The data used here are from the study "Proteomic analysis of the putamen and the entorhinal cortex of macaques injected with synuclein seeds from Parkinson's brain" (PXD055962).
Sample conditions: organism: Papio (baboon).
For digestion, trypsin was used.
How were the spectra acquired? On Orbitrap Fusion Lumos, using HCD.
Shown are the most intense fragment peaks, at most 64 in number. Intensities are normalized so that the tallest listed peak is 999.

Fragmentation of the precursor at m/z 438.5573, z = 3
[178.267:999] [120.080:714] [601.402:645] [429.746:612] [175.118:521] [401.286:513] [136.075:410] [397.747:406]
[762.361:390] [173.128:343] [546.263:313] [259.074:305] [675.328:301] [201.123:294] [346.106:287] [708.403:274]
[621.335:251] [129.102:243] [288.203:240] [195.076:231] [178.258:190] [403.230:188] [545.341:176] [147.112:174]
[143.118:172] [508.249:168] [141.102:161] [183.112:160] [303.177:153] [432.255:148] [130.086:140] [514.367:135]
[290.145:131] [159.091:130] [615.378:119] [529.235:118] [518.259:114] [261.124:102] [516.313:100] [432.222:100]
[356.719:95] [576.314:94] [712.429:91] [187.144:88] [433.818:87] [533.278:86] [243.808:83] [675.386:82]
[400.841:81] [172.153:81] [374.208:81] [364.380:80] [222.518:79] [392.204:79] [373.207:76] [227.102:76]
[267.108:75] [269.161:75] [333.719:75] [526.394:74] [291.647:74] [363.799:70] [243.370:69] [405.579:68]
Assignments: y1 at 175.118 | y2 at 303.177 | y3 at 432.222 | y4 at 546.263 | b2 at 267.108 | b5 at 508.249 | b6 at 621.335 | y4-17 at 529.235 | immonium F at 120.080
ID: EHLAGLFNEQR
Chance of being right: 99%
Runners-up: none
Mods: none
Molecular formula: C57H88N18O18
Theoretical neutral mass: 1312.6524 Da
Mass error: -1.8 ppm
Cleavages seen: 7 of 10
Source protein: Hypoxia up-regulated protein 1 (HYOU1, A0A096N338)
Position in protein: 281-291
Neutral mass: 1312.650 Da